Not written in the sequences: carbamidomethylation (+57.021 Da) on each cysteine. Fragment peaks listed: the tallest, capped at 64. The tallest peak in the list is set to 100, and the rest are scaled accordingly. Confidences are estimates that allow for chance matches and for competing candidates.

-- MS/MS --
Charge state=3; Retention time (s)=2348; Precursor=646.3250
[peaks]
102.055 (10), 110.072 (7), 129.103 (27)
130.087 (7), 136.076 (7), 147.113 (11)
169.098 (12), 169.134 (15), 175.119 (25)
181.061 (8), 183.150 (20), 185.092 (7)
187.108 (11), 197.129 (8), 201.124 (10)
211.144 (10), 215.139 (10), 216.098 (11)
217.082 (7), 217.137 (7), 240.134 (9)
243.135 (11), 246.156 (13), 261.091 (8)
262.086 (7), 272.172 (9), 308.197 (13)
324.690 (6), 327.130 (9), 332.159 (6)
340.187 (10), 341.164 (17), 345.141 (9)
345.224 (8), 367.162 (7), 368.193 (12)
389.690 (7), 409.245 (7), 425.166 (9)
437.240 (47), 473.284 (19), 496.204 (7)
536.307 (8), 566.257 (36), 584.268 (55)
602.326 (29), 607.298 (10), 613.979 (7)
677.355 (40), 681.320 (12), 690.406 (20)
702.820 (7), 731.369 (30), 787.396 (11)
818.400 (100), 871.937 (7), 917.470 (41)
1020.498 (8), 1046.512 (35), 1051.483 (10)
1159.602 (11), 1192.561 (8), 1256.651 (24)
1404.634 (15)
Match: QSEPAAPPLEVSEEQVAR
Estimated probability: 99%
Could also be: none found
PTMs: none
Elemental formula: C82H133N23O31
Share of listed intensity explained: 71%
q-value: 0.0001
Taxon: Homo sapiens
Stretches of unproven order: Q1-S2, P4-A6
Labelled peaks:
imm. E 102.055
internal PA 169.098
y1 175.119
internal PL-CO 183.150
internal VS 187.108
internal PL 211.144
internal LE-CO 215.139
b2 216.098
internal SE 217.082
internal PAA 240.134
internal LE 243.135
y2 246.156
internal PPL 308.197
b3-H2O 327.130
internal PLE 340.187
b3 345.141
y3 345.224
b4-NH3 425.166
internal PPLE 437.240
y4 473.284
b5-NH3 496.204
internal PPLEV 536.307
b6-H2O 566.257
b6 584.268
y5 602.326
y12++ 677.355
b7 681.320
y6 731.369
y7 818.400
y8 917.470
b10 1020.498
y9 1046.512
y10 1159.602
y11 1256.651

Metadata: Conditions of this sample: material: SDS-PAGE gel band of immunoprecipitate; treatment: immunoprecipitation with monoclonal antibody; extract: antibody pull-down, in-gel digest. Proteins were digested with trypsin. For these spectra the fragmentation method was HCD.